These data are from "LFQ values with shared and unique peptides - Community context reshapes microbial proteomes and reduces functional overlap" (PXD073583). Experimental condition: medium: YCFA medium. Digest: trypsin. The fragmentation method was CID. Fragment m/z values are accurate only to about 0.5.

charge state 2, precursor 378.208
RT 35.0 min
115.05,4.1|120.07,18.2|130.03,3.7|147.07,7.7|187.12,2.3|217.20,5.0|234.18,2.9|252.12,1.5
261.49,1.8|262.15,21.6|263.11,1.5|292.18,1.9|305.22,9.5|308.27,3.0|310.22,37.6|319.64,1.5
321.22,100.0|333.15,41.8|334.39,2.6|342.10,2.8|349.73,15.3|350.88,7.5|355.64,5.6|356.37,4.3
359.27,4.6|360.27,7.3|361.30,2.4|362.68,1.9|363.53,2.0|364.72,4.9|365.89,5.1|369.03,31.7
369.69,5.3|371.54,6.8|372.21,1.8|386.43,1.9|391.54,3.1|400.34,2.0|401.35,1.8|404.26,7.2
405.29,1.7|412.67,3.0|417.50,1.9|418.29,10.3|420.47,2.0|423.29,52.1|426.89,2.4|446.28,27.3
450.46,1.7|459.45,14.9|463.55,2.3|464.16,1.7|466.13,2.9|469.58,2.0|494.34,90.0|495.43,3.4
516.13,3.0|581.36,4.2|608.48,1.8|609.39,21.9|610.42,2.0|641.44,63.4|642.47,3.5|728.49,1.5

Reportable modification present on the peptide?
No, nothing to report.

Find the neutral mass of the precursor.
A neutral mass of 754.401 Da follows from (m/z − 1.00728) × 2.

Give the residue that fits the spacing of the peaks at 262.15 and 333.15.
The step is 71.00; alanine (A) has residue mass 71.04 and matches it.

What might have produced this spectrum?
  GGFAIYK | 99%

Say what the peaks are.
- y1, 147.07
- y2, 310.22
- y3, 423.29
- y4, 494.34
- y5, 641.44
- y5(2+), 321.22
- y6(2+), 349.73
- b2, 115.05
- b3, 262.15
- b4, 333.15
- b5, 446.28
- b6, 609.39
- y1-17, 130.03
- a3, 234.18
- a4, 305.22
- a5, 418.29
- a6, 581.36
- parent-18(2+), 369.03
- Imm-F, 120.07
- y4 13C, 495.43
- b6 13C, 610.42
- y5 13C, 642.47

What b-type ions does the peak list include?
b2, b3, b4, b5 and b6.

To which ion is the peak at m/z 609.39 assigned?
That's b6 at m/z 609.39, in other words the first 6 residues (GGFAIY), charge 1+.

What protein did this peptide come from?
ATP-dependent Lon protease (SAMN02745229_04026, A0A1M6G4H5, Butyrivibrio fibrisolvens), residues 109 to 115; number of other genes with the same peptide: 3.